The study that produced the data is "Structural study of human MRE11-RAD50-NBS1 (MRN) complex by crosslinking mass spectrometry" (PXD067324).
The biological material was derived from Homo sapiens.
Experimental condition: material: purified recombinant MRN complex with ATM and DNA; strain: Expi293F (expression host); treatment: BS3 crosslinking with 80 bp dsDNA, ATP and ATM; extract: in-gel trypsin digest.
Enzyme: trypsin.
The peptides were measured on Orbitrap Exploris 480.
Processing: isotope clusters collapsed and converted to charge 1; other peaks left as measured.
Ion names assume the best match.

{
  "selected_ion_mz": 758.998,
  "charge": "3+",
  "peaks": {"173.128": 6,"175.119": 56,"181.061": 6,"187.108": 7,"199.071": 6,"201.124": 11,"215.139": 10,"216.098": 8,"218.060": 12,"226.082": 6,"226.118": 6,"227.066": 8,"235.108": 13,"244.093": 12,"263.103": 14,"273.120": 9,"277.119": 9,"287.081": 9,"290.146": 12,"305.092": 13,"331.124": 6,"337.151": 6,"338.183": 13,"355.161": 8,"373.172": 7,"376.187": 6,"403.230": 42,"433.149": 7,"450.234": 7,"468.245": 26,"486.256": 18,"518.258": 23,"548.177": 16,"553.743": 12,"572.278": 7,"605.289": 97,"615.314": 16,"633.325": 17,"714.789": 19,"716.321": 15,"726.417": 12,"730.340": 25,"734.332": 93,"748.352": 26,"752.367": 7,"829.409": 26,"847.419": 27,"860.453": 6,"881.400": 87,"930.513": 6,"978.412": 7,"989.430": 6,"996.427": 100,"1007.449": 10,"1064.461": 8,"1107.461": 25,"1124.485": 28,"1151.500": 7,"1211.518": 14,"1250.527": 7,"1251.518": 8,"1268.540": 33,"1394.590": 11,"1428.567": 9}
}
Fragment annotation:
* 175.119 = y1 +R
* 290.146 = y2 +D
* 403.230 = y3 +L
* 518.258 = y4 +D
* 605.289 = y5 +S
* 734.332 = y6 +E
* 881.400 = y7 +F
* 996.427 = y8 +D
* 1124.485 = y9 +Q
* 1211.518 = y10 +S
* 1268.540 = y11 +G
* 1428.567 = y12 +C(+57.02)
* 714.789 = y12^2+
* 373.172 = b3 +EDK
* 486.256 = b4 +L
* 633.325 = b5 +F
* 748.352 = b6 +D
* 847.419 = b7 +V
* 1007.449 = b8 +C(+57.02)
* 1151.500 = b10 +GS
* 1394.590 = b12 +QD
* 273.120 = y2-NH3
* 716.321 = y6-H2O
* 978.412 = y8-H2O
* 1107.461 = y9-NH3
* 553.743 = y9-H2O^2+
* 1250.527 = y11-H2O
* 1251.518 = y11-NH3
* 227.066 = b2-H2O
* 355.161 = b3-H2O
* 468.245 = b4-H2O
* 615.314 = b5-H2O
* 730.340 = b6-H2O
* 829.409 = b7-H2O
* 216.098 = internal-SQ
* 218.060 = internal-C(+57.02)G
* 235.108 = internal-FD-CO
* 244.093 = internal-QD
* 263.103 = internal-FD
* 277.119 = internal-FE
* 287.081 = internal-C(+57.02)GS-H2O
* 305.092 = internal-C(+57.02)GS
* 331.124 = internal-SQD
* 376.187 = internal-LFD
* 433.149 = internal-C(+57.02)GSQ
Likeliest peptide: EDKLFDVC(+57.02)GSQDFESDLDR
Confidence in the match: 99%
Modified residues: carbamidomethylation on C8
Chemical formula: C95H143N25O38S
Share of listed intensity explained: 87%
Backbone bonds with an ion: 16 of 18
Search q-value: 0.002
Protein match: DNA repair protein RAD50 (RAD50, Q92878)
Species: Homo sapiens
Measured neutral mass: 2273.972 Da